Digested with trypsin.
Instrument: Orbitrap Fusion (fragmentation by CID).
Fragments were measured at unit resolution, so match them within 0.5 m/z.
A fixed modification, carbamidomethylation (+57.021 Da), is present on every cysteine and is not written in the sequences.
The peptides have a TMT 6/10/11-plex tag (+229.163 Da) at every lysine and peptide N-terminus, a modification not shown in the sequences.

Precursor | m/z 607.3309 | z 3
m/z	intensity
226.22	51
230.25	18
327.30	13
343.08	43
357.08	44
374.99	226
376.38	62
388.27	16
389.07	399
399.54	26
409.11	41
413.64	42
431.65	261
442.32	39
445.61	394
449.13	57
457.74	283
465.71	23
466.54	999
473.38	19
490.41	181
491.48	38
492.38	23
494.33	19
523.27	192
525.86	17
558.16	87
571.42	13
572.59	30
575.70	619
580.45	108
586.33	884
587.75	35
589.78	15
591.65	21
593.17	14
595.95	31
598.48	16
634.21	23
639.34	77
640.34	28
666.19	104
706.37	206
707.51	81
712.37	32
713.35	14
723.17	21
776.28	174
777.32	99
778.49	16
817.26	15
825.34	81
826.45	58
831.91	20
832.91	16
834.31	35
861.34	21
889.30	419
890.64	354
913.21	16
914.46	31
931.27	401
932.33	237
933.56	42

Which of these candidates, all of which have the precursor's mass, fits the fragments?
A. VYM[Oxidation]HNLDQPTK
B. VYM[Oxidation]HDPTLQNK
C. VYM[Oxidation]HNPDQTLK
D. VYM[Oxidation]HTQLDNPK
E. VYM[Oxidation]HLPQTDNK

E
Matched b and y ion counts: 13 for A, 13 for B, 13 for C, 10 for D and 17 for E.

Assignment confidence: 99%
Assigned peaks:
376.38 → y1
490.41 → y2
706.37 → y4
834.31 → y5
931.27 → y6
466.54 → y6++
523.27 → y7++
639.34 → b3
776.28 → b4
389.07 → b4++
889.30 → b5
445.61 → b5++
558.16 → b7++
666.19 → b9++
914.46 → y6-NH3
457.74 → y6-NH3++ or y6-H2O++
491.48 → y2 isotope
640.34 → b3 isotope
707.51 → y4 isotope
777.32 → b4 isotope
932.33 → y6 isotope